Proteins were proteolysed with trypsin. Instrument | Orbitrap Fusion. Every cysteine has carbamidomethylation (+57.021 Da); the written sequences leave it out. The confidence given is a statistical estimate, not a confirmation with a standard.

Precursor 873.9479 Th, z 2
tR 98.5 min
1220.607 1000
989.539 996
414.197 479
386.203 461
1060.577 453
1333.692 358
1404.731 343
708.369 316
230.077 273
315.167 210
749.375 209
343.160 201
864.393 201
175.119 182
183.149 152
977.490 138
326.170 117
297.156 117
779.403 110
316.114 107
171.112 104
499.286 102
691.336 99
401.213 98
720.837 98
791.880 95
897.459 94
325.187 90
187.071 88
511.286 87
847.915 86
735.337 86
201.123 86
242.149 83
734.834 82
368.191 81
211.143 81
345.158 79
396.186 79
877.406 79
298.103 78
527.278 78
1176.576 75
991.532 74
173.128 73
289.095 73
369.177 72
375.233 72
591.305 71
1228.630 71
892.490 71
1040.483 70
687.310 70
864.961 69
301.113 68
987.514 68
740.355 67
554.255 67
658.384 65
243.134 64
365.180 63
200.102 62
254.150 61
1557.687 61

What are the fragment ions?
* 175.119 = y1 +R
* 708.369 = y6
* 779.403 = y7 +A
* 892.490 = y8 +I
* 989.539 = y9 +P
* 1060.577 = y10 +A
* 1220.607 = y11 +C
* 1333.692 = y12 +I
* 1404.731 = y13 +A
* 230.077 = b3 +N[+0.9840]GG
* 343.160 = b4 +I
* 414.197 = b5 +A
* 527.278 = b6 +I
* 687.310 = b7 +C
* 691.336 = y6-NH3
* 396.186 = b5-H2O
* 315.167 = a4
* 386.203 = a5
* 499.286 = a6
* 171.112 = int(GI)
* 183.149 = int(PI-CO)
* 211.143 = int(PI)
* 242.149 = int(GIA)
* 345.158 = int(AIC)

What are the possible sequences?
N[+0.9840]GGIAICAPIAPYATTR [98%]